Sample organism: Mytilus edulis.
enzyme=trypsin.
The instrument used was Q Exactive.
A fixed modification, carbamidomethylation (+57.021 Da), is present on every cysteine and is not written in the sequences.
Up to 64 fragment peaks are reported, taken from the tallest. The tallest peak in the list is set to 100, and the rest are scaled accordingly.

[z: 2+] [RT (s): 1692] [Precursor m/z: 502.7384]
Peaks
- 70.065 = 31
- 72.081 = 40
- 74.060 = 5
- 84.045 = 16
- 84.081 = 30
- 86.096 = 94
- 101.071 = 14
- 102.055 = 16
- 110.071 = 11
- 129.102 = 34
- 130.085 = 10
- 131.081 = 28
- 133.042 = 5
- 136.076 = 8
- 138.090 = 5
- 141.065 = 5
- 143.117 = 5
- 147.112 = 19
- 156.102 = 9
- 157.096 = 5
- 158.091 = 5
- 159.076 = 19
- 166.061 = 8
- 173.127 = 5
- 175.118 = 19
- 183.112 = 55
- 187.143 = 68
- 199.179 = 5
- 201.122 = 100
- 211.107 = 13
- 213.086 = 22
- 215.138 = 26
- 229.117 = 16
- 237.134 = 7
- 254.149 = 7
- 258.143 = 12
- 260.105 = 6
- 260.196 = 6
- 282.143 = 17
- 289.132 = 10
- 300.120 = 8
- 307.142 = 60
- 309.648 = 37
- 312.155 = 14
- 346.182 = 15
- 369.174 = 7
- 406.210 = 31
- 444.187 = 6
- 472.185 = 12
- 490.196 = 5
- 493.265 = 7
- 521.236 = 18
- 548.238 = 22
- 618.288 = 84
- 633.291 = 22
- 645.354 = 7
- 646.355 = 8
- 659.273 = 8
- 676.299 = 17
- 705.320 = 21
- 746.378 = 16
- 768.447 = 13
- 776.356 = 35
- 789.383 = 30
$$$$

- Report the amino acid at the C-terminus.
  K (lysine).

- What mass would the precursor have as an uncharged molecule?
  Evaluating 2 × (m/z − 1.00728) gives 1003.462 Da.

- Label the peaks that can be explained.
  Imm-P = 70.065 | Imm-V = 72.081 | Imm-E-H2O = 84.045 | Imm-K-NH3 = 84.081 | a(1) = 102.055 | y(1)-H2O = 129.102 | y(1)-NH3 = 130.085 | AS-CO internal = 131.081 | Imm-C(cam) = 133.042 | AS-H2O internal = 141.065 | y(1) = 147.112 | AS internal = 159.076 | a(2) = 201.122 | b(2)-H2O = 211.107 | PD internal = 213.086 | b(2) = 229.117 | VAS internal = 258.143 | VC internal = 260.105 | b(3)-H2O = 282.143 | y(2)-H2O = 289.132 | SPD internal = 300.120 | y(2) = 307.142 | y(5)²⁺ = 309.648 | PDV internal = 312.155 | b(4)-H2O = 369.174 | y(3) = 406.210 | PDVC internal = 472.185 | y(4) = 521.236 | y(5) = 618.288 | y(6) = 705.320 | y(7) = 776.356

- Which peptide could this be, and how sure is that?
  #1 EVASPDVCK	almost certain